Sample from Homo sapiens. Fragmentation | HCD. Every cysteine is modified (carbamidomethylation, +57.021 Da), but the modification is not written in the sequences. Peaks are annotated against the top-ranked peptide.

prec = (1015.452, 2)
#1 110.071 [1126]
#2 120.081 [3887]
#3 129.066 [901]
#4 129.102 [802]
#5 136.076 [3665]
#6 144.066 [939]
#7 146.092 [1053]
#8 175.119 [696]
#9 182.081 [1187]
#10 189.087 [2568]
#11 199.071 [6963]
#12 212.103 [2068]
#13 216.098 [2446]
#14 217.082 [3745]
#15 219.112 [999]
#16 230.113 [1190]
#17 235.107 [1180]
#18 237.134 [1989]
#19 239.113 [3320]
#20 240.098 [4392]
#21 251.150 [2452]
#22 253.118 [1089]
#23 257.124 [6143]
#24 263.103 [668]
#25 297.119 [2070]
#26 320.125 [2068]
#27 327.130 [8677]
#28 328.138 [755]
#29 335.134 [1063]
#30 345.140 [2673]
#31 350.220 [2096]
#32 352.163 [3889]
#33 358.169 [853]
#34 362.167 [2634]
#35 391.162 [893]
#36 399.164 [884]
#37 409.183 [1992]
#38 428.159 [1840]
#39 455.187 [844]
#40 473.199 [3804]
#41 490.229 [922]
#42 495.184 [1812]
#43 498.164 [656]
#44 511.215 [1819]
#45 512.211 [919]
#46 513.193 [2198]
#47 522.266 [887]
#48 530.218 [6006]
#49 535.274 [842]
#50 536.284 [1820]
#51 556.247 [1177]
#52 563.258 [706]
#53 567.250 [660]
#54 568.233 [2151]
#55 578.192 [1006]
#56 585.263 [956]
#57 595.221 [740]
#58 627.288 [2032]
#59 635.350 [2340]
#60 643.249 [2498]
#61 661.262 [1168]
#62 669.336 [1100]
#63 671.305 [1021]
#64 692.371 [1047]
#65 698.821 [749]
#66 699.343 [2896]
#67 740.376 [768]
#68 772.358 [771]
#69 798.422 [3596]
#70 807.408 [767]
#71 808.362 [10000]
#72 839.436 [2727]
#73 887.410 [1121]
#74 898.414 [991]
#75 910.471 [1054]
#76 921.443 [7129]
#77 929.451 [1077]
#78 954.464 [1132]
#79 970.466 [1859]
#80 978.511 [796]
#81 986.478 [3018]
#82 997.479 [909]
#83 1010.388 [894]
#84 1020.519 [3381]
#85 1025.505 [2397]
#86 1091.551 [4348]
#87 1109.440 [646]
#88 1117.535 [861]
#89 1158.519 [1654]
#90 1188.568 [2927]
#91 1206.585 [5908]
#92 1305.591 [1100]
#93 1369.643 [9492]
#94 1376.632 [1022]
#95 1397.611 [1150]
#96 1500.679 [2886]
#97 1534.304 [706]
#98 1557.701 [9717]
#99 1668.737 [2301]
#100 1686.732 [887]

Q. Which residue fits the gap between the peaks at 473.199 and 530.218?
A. A residue mass of 57.021, that of glycine (G), matches the observed gap of 57.019.

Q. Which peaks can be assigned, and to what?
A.
y1 182.081
y2 253.118
y6 671.305
y7 808.362
y8 921.443
y9 1020.519
y10 1091.551
y11 1206.585
y12 1369.643
y13 1500.679
y14 1557.701
b2 217.082
b3 345.140
b4 473.199
b5 530.218
b6 661.262
b9 1010.388
y2-H2O 235.107
y11-H2O 1188.568
y15-NH3 1668.737
y16-H2O++ 898.414
b2-H2O 199.071
b3-H2O 327.130
b4-H2O 455.187
b5-H2O 512.211
b5-NH3 513.193
b6-H2O 643.249
a2 189.087
int. TQ-H2O 212.103
int. FA 219.112
int. TQ 230.113
int. HV 237.134
int. LH 251.150
int. QQ 257.124
int. DF 263.103
int. GDF 320.125
int. VLH 350.220
int. TQQ 358.169
int. GDFA 391.162
int. HVGD 409.183
imm. H 110.071
imm. F 120.081
imm. Y 136.076

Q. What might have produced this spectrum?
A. {"DTQQGMYDAVLHVGDFAY": "99%"}